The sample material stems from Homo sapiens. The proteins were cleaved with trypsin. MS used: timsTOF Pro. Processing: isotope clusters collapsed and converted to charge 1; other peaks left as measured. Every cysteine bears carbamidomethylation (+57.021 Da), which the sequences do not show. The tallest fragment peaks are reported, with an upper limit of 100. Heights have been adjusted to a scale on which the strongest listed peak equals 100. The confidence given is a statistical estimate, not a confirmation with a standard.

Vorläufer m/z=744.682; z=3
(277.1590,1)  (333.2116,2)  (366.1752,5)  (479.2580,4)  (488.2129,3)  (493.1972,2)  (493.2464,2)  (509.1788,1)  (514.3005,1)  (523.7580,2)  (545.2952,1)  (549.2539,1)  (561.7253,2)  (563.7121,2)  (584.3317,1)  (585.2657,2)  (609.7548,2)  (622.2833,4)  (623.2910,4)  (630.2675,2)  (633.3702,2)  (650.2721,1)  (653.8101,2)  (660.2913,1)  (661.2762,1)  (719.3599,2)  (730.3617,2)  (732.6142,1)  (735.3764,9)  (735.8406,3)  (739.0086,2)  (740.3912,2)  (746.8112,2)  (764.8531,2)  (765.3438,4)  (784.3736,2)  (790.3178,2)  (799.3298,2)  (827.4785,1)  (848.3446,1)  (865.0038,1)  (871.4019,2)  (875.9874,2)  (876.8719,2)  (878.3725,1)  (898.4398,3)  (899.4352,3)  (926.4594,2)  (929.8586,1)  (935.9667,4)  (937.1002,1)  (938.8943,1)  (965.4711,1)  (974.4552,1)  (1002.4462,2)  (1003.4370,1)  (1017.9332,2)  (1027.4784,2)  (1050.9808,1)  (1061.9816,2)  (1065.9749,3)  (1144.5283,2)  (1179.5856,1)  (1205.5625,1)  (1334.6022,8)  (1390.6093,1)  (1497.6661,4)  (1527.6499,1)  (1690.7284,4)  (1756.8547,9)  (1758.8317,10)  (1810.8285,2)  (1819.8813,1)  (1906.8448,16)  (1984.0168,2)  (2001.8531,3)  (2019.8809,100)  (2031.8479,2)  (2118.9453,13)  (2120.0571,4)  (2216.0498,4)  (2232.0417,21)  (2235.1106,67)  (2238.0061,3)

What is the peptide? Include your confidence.
LVNSQYHFTDEYLECVSK [0.99]

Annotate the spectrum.
333.2116: y3
493.2464: y4
622.2833: y5
735.3764: y6
898.4398: y7
1027.4784: y8
1390.6093: y11
1527.6499: y12
1690.7284: y13
2019.8809: y16
2118.9453: y17
1205.5625: b10
1334.6022: b11
1497.6661: b12
2001.8531: y16-H2O
1050.9808: y17-H2O++
739.0086: precursor-NH3+++
2232.0417: precursor
493.1972: internal FTDE
899.4352: y7 isotope

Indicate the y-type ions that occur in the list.
y3, y4, y5, y6, y7, y8, y11, y12, y13, y16 and y17.

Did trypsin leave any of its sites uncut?
None present.